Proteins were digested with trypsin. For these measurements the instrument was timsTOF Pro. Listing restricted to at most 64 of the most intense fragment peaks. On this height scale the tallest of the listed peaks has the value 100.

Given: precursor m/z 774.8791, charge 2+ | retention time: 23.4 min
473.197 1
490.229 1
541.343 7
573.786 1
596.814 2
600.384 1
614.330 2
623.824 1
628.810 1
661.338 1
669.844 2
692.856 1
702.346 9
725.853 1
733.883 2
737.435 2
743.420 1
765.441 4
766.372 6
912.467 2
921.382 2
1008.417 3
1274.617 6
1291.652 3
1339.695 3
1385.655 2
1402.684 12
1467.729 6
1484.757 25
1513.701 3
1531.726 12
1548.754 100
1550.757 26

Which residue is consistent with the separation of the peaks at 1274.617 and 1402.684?
The spacing comes out at 128.067. That corresponds to glutamine (Q), residue mass 128.059.

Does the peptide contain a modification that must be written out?
Yes, specifically oxidation on M8.

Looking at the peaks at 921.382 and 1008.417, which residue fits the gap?
Delta = 87.035; match: serine (S) (residue mass 87.032).

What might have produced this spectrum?
RASLISHM[Oxidation]FSQQQ [99%]

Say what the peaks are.
473.197 is y4-NH3 | 541.343 is b5 | 573.786 is b10²⁺ | 628.810 is b11-H2O²⁺ | 766.372 is parent-NH3²⁺ | 912.467 is b8 | 921.382 is y7 | 1008.417 is y8 | 1274.617 is b11 | 1385.655 is b12-NH3 | 1402.684 is b12 | 1548.754 is parent

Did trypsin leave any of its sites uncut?
n = 1; after R1.